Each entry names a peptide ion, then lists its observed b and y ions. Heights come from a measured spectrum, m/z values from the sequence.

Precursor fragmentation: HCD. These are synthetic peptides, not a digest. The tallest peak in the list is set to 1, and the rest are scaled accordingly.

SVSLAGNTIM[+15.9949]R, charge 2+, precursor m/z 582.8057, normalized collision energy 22
[707.350, 1.000][y6] [778.388, 0.829][y7] [489.755, 0.695][y9(2+)] [978.504, 0.540][y9] [187.108, 0.341][b2] [274.140, 0.239][b3]
[458.261, 0.237][b5] [891.472, 0.157][y8] [650.329, 0.128][y5] [387.224, 0.128][b4] [446.239, 0.094][y8(2+)] [536.286, 0.092][y4]
[322.154, 0.074][y2] [389.697, 0.069][y7(2+)] [175.119, 0.067][y1] [435.238, 0.065][y3] [539.290, 0.024][y10(2+)] [515.282, 0.021][b6]
[730.373, 0.020][b8] [990.492, 0.019][b10] [843.457, 0.012][b9] [629.325, 0.009][b7]

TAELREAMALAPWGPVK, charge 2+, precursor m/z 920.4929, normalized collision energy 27
[1157.598, 1.000][b11] [683.388, 0.976][y6] [902.440, 0.594][b8] [400.255, 0.563][y4] [1086.561, 0.498][b10] [769.929, 0.493][y14(2+)]
[147.113, 0.370][y1] [754.425, 0.264][y7] [1440.730, 0.247][b13] [1497.752, 0.235][b14] [343.234, 0.214][y3] [749.380, 0.141][b14(2+)]

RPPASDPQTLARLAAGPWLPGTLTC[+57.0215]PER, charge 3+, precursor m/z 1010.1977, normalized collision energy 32
[624.310, 1.000][b6] [1203.142, 0.961][y22(2+)] [175.119, 0.237][y1] [1030.499, 0.192][y9] [1000.047, 0.114][b19(2+)] [1436.742, 0.101][y27(2+)]
[1483.736, 0.079][y13] [1427.737, 0.055][b27(2+)] [254.161, 0.055][b2] [401.214, 0.041][y3] [773.428, 0.041][b15(2+)] [645.849, 0.036][b12(2+)]
[950.469, 0.035][b9] [475.738, 0.033][b9(2+)] [532.280, 0.030][b10(2+)] [775.377, 0.030][y6]

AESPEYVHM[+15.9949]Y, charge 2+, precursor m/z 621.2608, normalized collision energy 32
[201.087, 1.000][b2] [477.705, 0.745][y7(2+)] [466.175, 0.640][y3] [329.117, 0.250][y2] [728.307, 0.238][y5] [954.403, 0.218][y7]
[565.244, 0.172][y4] [288.119, 0.169][b3] [857.350, 0.154][y6] [1041.435, 0.113][y8] [521.221, 0.109][y8(2+)] [182.081, 0.028][y1]
[677.278, 0.012][b6] [776.346, 0.009][b7] [385.172, 0.009][b4] [514.214, 0.009][b5] [364.657, 0.006][y5(2+)] [429.179, 0.003][y6(2+)]

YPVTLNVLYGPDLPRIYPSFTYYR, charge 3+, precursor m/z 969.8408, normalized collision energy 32
[788.420, 1.000][y12(2+)] [1061.044, 0.888][y17(2+)] [1167.599, 0.735][y19(2+)] [1004.502, 0.686][y16(2+)] [1274.665, 0.673][y21(2+)] [922.970, 0.591][y15(2+)]
[1224.141, 0.455][y20(2+)] [261.123, 0.453][b2] [1110.578, 0.319][y18(2+)] [175.119, 0.319][y1] [1324.200, 0.240][y22(2+)] [894.459, 0.186][y14(2+)]
[731.878, 0.170][y11(2+)]

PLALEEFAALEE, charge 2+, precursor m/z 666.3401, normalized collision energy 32
[942.493, 1.000][b9] [871.456, 0.790][b8] [148.060, 0.783][y1] [653.350, 0.561][b6] [800.419, 0.541][b7] [277.103, 0.396][y2]
[282.181, 0.393][b3] [524.308, 0.373][b5] [395.265, 0.278][b4] [211.144, 0.131][b2] [390.187, 0.121][y3] [1055.577, 0.083][b10]
[461.224, 0.046][y4] [1184.620, 0.022][b11]

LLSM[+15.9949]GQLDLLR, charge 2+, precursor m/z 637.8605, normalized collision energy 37
[814.478, 1.000][y7] [401.287, 0.445][y3] [629.398, 0.349][y5] [227.175, 0.302][b2] [516.314, 0.283][y4] [175.119, 0.278][y1]
[1048.546, 0.219][y9] [757.457, 0.160][y6] [288.203, 0.110][y2] [314.207, 0.083][b3] [961.514, 0.076][y8] [481.260, 0.030][y8(2+)]
[1161.630, 0.016][y10] [524.776, 0.016][y9(2+)] [461.243, 0.006][b4] [646.323, 0.005][b6] [379.232, 0.005][y6(2+)] [874.434, 0.004][b8]
[581.318, 0.003][y10(2+)]

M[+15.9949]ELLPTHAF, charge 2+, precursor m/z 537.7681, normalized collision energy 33
[572.283, 1.000][y5] [390.169, 0.958][b3] [277.085, 0.612][b2] [685.367, 0.411][y6] [374.182, 0.403][y3] [166.086, 0.400][y1]
[798.451, 0.148][y7] [475.230, 0.119][y4] [909.450, 0.105][b8] [503.253, 0.105][b4] [237.123, 0.089][y2] [419.710, 0.060][b7(2+)]
[927.493, 0.053][y8] [701.354, 0.046][b6] [286.645, 0.035][y5(2+)] [455.229, 0.027][b8(2+)] [343.187, 0.019][y6(2+)]

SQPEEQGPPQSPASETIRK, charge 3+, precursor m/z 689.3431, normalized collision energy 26
[925.966, 1.000][y17(2+)] [216.098, 0.290][b2] [684.367, 0.104][y13(2+)] [655.857, 0.061][y12(2+)] [812.918, 0.058][y15(2+)] [748.397, 0.039][y14(2+)]
[901.510, 0.036][y8] [451.259, 0.032][y8(2+)] [877.439, 0.022][y16(2+)] [988.542, 0.018][y9] [494.775, 0.017][y9(2+)] [950.421, 0.013][b9]
[607.330, 0.009][y11(2+)] [517.346, 0.008][y4] [733.420, 0.008][y6] [699.294, 0.007][b6] [442.193, 0.007][b4] [756.316, 0.006][b7]
[1310.706, 0.006][y12] [571.236, 0.006][b5] [1367.728, 0.005][y13] [303.214, 0.005][y2] [1213.654, 0.003][y11] [646.388, 0.002][y5]
[367.214, 0.002][y6(2+)] [313.151, 0.002][b3]

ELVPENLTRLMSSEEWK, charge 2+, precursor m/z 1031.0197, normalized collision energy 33
[243.134, 1.000][b2] [860.422, 0.765][y14(2+)] [333.192, 0.560][y2] [147.113, 0.238][y1] [1719.837, 0.191][y14] [462.235, 0.137][y3]
[909.956, 0.122][y15(2+)] [765.341, 0.111][y6] [1728.847, 0.087][b15] [342.202, 0.084][b3] [678.309, 0.046][y5] [1599.805, 0.038][b14]
[747.375, 0.037][y12(2+)] [1266.615, 0.037][y10] [1296.698, 0.033][b11] [591.277, 0.027][y4]

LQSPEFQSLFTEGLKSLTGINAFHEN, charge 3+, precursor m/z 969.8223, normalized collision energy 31
[242.150, 1.000][b2] [1290.142, 0.544][y23(2+)] [329.182, 0.514][b3] [1333.658, 0.481][y24(2+)] [399.162, 0.427][y3] [1177.095, 0.315][y21(2+)]
[1177.589, 0.292][b10] [1039.531, 0.276][y19(2+)] [1002.464, 0.249][y9] [901.416, 0.231][y8] [1202.580, 0.199][y11] [1103.561, 0.192][y20(2+)]
[731.311, 0.185][y6] [939.473, 0.177][y17(2+)] [546.231, 0.157][y4] [1330.675, 0.088][y12] [617.268, 0.070][y5] [844.395, 0.061][y7]

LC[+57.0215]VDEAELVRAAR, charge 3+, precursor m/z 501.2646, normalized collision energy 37
[614.836, 1.000][y11(2+)] [565.302, 0.705][y10(2+)] [507.788, 0.631][y9(2+)] [694.851, 0.571][y12(2+)] [443.267, 0.260][y8(2+)] [274.122, 0.178][b2]
[175.119, 0.169][y1] [343.227, 0.113][y6(2+)] [317.193, 0.056][y3] [407.748, 0.032][y7(2+)] [246.156, 0.019][y2] [685.447, 0.018][y6]
[885.526, 0.017][y8] [572.363, 0.016][y5] [1129.596, 0.016][y10] [473.294, 0.014][y4] [814.489, 0.012][y7] [286.685, 0.010][y5(2+)]
[1014.569, 0.008][y9] [237.151, 0.006][y4(2+)] [373.190, 0.005][b3]

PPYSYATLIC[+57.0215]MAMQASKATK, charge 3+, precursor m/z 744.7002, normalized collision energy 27
[893.440, 1.000][b8] [1006.524, 0.968][b9] [864.461, 0.930][y8] [935.498, 0.768][y9] [733.420, 0.665][y7] [1166.555, 0.625][b10]
[894.446, 0.600][y16(2+)] [1226.569, 0.589][y11] [605.362, 0.559][y6] [1068.020, 0.536][y19(2+)] [613.788, 0.524][y11(2+)] [1066.538, 0.521][y10]
[147.113, 0.402][y1] [780.356, 0.363][b7] [670.330, 0.312][y12(2+)] [432.734, 0.309][y8(2+)] [937.962, 0.304][y17(2+)] [468.253, 0.264][y9(2+)]
[1019.494, 0.255][y18(2+)] [534.325, 0.242][y5] [533.773, 0.234][y10(2+)] [319.198, 0.209][y3] [248.160, 0.197][y2] [992.970, 0.189][b18(2+)]
[1043.494, 0.185][b19(2+)] [1368.633, 0.135][b12] [812.915, 0.131][y15(2+)] [679.309, 0.130][b6] [445.208, 0.114][b4] [777.396, 0.107][y14(2+)]
[447.293, 0.101][y4] [367.214, 0.097][y7(2+)] [1297.596, 0.088][b11] [195.113, 0.049][b2]

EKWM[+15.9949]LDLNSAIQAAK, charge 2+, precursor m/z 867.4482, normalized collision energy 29
[1030.553, 1.000][y10] [1143.637, 0.739][y11] [417.246, 0.729][y4] [915.526, 0.656][y9] [289.187, 0.595][y3] [802.442, 0.578][y8]
[444.224, 0.548][b3] [218.150, 0.426][y2] [1290.672, 0.369][y12] [688.399, 0.357][y7] [738.879, 0.340][y13(2+)] [819.371, 0.314][b6]
[147.113, 0.298][y1] [530.330, 0.282][y5] [704.344, 0.271][b5] [802.927, 0.226][y14(2+)] [1476.752, 0.206][y13] [258.145, 0.205][b2]
[591.260, 0.203][b4] [1317.651, 0.194][b11] [1204.567, 0.157][b10] [601.367, 0.154][y6] [932.455, 0.129][b7] [758.877, 0.061][b13(2+)]
[659.329, 0.047][b11(2+)]